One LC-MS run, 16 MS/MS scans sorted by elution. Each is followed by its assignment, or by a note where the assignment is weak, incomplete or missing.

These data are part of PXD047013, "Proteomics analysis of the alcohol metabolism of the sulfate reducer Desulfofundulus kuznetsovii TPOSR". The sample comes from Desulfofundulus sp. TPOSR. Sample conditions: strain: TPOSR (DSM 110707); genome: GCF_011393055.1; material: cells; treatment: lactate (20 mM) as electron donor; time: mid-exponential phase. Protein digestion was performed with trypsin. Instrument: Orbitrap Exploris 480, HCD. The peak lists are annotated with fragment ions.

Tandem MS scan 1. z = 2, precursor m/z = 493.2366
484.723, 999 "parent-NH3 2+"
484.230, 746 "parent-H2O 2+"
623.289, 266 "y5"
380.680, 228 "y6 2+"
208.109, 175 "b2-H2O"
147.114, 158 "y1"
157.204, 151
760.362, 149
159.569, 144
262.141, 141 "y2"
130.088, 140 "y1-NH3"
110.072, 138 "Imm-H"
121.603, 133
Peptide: QPHHSHDK
Chance of being right: 85%
Bonds covered: 4 of 7 | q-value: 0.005 | Protein: Predicted transposase YdaD (SAMN02745219_03508, A0A1M6MR81)

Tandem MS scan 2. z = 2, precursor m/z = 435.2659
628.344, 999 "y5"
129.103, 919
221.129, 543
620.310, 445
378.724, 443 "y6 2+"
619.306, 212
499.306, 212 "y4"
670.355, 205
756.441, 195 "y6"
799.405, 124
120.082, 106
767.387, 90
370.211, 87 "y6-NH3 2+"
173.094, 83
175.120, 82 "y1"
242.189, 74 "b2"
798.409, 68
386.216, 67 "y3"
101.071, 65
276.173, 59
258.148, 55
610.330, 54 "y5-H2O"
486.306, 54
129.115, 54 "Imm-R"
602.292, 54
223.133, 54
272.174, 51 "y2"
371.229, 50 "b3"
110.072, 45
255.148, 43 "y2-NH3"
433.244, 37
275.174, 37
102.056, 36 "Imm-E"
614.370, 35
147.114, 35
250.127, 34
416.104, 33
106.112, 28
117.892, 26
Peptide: LKEINPR
Chance of being right: 75%

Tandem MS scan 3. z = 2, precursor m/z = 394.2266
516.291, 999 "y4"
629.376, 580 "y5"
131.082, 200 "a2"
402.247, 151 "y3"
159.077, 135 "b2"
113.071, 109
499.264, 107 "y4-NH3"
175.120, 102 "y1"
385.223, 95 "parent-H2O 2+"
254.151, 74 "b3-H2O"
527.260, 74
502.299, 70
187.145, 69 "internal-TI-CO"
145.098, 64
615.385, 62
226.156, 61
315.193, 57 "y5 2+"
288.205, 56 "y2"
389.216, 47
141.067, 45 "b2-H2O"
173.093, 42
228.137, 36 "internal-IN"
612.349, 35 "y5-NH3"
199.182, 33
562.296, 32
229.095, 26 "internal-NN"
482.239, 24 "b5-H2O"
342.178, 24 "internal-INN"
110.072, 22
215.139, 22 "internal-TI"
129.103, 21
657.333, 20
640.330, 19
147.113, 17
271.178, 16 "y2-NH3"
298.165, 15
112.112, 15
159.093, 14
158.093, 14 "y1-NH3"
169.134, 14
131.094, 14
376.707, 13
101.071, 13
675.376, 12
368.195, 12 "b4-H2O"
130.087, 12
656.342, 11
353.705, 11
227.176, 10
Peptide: GTINNIR
Chance of being right: 90%
Bonds covered: 5 of 6 | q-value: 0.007

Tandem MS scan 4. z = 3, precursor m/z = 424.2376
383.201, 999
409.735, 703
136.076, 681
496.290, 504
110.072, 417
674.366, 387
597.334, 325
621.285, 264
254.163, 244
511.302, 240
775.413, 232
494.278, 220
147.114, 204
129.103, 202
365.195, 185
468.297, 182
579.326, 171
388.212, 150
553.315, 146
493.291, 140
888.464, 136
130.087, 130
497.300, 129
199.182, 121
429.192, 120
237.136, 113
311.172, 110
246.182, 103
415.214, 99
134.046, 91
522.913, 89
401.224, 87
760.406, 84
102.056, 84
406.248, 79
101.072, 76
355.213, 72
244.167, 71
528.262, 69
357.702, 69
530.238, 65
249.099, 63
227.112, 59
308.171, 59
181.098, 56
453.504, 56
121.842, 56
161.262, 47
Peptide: unassigned

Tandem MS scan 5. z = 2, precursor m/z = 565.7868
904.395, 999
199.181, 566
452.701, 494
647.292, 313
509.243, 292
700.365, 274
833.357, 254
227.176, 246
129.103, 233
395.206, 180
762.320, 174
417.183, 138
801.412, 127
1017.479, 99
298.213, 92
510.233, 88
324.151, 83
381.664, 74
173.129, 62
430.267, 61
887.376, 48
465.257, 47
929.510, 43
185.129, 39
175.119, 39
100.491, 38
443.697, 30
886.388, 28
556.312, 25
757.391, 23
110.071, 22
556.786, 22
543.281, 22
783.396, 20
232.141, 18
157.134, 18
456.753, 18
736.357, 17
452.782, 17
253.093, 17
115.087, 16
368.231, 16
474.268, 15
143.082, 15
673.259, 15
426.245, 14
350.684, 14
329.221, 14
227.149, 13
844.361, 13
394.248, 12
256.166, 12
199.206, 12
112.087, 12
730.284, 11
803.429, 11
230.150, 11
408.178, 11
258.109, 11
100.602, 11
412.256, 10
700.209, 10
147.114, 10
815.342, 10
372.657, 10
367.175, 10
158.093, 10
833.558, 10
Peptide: no peptide assigned
A peptide near this m/z would explain some peaks: SLKTPEEVAR (2+), giving y1 175.119, b3 329.221, b4 430.267, y4 474.268, y6 700.365, y7 801.412, y8 929.510

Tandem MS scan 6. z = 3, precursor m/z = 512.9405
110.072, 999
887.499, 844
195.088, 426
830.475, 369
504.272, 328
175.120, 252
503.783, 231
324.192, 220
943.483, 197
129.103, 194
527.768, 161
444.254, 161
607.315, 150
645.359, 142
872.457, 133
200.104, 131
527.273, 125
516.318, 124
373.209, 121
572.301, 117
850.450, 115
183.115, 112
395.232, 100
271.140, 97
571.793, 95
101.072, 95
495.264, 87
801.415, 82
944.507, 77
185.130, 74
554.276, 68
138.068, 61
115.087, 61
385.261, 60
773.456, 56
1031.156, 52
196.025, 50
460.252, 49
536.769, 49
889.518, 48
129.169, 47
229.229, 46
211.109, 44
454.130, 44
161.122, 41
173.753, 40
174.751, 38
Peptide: unknown

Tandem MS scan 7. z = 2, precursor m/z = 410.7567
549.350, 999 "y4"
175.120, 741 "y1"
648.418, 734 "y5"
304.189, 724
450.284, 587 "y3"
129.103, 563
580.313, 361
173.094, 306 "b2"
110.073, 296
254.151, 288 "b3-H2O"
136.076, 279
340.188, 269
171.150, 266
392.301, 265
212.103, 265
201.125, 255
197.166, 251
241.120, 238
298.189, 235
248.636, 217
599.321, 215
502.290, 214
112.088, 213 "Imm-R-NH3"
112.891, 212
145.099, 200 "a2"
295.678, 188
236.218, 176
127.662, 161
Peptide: TAVVKFR
Chance of being right: 75%

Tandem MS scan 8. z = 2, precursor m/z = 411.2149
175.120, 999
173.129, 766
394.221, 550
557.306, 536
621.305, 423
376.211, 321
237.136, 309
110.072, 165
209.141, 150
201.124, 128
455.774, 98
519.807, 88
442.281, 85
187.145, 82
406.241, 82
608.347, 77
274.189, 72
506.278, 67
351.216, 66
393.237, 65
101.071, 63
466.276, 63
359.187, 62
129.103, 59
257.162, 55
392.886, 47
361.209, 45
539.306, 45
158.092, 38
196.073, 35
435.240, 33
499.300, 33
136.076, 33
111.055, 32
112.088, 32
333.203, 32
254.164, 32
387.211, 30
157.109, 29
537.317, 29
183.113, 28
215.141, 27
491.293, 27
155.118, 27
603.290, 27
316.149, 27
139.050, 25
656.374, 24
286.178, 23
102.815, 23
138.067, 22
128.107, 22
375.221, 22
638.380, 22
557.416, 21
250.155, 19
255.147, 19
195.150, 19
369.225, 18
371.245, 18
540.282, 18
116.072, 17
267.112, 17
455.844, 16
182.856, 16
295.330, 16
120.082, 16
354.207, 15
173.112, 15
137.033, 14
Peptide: not identified

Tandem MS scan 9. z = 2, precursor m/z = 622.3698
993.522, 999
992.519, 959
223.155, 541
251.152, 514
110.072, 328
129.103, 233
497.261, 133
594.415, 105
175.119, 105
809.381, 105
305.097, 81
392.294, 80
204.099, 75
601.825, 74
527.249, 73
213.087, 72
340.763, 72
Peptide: none found

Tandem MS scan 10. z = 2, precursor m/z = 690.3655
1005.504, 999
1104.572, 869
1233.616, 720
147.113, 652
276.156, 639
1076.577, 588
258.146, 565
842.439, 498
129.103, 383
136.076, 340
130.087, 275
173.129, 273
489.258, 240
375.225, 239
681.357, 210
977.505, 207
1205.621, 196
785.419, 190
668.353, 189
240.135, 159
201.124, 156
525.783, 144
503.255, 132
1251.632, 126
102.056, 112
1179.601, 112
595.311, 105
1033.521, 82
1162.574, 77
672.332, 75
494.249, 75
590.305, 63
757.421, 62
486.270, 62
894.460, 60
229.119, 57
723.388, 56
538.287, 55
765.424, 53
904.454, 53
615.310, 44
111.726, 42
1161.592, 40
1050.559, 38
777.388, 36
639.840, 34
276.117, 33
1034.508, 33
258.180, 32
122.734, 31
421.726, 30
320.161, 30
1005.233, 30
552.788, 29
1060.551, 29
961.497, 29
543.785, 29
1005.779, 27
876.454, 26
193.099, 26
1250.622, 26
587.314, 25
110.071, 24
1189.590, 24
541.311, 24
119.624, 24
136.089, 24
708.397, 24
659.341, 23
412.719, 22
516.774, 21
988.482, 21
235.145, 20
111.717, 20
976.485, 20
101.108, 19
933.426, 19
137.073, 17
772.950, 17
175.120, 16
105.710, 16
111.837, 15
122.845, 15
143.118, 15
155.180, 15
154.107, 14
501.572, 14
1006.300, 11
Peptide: not identified

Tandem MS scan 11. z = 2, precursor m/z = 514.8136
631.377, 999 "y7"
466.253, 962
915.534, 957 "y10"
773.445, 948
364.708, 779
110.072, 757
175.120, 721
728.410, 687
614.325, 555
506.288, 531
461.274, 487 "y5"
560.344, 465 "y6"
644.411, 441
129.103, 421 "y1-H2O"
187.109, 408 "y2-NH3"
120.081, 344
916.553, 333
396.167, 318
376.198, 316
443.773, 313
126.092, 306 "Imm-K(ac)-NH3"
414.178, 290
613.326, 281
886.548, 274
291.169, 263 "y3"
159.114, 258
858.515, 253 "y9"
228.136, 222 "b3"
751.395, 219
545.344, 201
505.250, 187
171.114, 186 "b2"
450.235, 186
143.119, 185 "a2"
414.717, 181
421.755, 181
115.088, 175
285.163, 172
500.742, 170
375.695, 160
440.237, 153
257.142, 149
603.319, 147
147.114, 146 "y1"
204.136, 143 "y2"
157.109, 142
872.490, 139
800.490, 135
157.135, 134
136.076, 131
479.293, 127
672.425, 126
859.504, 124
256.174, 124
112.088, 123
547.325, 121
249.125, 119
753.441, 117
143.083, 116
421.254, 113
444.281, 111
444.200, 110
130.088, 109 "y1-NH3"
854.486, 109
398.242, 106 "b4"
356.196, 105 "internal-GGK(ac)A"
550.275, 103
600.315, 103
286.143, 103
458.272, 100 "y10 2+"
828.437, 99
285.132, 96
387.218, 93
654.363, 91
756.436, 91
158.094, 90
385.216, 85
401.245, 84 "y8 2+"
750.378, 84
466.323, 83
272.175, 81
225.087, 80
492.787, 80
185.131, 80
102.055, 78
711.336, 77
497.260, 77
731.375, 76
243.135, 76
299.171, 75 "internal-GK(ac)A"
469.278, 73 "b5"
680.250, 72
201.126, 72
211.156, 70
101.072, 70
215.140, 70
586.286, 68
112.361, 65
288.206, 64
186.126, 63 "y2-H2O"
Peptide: IGGK(ac)AVGLSGK
Chance of being right: 98%
Bonds covered: 9 of 10 | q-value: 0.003 | Protein: Acetylglutamate kinase (argB, A0A1M6J1V5)

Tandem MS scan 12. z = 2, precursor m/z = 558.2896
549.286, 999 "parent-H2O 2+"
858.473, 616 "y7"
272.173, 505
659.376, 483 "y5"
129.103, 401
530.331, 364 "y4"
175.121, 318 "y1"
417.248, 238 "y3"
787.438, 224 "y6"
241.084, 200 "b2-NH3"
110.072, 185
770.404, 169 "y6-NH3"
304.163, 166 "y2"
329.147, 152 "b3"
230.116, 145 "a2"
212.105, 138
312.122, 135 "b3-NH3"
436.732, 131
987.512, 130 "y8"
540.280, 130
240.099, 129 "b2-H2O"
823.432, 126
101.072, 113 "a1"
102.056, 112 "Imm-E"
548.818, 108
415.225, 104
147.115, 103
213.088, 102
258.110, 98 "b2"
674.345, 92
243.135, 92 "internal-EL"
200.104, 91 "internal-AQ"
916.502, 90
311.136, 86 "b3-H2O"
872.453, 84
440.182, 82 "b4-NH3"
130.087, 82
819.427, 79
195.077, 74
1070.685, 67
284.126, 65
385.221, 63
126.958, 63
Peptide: QEAQELIER
Chance of being right: 99%
Bonds covered: 8 of 8 | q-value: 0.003 | Protein: DNA ligase (ligA, A0A1M6IUE0)

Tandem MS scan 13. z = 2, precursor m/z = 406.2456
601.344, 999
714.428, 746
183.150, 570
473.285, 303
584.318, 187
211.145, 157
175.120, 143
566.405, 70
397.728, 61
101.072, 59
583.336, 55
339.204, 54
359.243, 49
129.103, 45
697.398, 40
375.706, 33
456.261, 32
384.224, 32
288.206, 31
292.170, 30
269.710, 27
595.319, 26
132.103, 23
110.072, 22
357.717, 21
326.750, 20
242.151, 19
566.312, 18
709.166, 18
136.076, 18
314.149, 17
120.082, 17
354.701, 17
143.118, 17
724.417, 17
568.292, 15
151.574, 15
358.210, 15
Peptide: unassigned

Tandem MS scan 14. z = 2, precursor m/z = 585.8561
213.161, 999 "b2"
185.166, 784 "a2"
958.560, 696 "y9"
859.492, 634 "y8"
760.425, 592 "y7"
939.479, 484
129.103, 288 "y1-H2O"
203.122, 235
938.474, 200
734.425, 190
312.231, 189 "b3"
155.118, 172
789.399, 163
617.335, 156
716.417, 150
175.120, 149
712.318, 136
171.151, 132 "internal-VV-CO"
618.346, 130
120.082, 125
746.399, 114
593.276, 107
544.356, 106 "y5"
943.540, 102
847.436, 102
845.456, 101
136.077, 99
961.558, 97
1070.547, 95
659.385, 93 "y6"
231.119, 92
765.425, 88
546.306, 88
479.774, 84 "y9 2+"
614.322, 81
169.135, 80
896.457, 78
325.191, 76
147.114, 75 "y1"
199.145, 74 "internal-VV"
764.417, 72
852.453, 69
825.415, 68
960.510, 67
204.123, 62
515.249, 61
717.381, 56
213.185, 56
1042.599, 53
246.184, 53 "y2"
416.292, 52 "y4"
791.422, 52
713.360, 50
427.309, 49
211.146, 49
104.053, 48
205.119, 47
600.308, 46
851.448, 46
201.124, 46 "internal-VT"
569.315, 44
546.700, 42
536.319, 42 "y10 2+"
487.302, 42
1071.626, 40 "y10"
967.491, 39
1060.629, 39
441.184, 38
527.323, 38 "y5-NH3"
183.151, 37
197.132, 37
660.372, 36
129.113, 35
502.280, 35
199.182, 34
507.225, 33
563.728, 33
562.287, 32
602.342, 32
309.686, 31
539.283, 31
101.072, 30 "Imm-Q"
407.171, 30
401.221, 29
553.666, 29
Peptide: VLVVTDQGIVK
Chance of being right: 90%
Bonds covered: 9 of 10 | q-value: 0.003 | Protein: Iron-containing alcohol dehydrogenase (GFC01_00340, A0A6N7IL94)

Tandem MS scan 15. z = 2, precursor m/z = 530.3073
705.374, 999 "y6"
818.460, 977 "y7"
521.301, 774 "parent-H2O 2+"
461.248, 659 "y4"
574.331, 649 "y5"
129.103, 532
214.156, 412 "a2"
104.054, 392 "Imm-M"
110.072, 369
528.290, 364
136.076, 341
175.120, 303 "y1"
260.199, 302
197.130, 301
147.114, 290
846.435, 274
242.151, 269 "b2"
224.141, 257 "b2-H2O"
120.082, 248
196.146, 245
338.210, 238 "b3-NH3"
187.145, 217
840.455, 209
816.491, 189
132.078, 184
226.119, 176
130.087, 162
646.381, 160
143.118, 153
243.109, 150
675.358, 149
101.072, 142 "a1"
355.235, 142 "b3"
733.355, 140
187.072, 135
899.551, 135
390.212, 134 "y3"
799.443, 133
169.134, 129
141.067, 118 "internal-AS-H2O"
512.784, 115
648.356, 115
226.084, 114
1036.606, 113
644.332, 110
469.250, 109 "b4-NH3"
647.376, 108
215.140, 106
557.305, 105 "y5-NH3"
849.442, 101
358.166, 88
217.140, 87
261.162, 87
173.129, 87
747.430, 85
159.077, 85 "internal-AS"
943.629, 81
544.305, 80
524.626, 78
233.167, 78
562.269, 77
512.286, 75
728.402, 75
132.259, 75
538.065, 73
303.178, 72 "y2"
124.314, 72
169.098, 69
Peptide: QLIMLASQR
Chance of being right: 99%
Bonds covered: 7 of 8 | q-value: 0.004

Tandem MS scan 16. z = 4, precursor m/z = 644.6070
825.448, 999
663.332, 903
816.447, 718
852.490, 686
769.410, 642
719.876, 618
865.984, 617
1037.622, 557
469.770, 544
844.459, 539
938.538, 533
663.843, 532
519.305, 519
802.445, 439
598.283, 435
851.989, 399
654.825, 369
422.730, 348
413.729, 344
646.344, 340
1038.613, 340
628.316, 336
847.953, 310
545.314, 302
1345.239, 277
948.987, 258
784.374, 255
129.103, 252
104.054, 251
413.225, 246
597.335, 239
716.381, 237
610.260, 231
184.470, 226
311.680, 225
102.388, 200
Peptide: unknown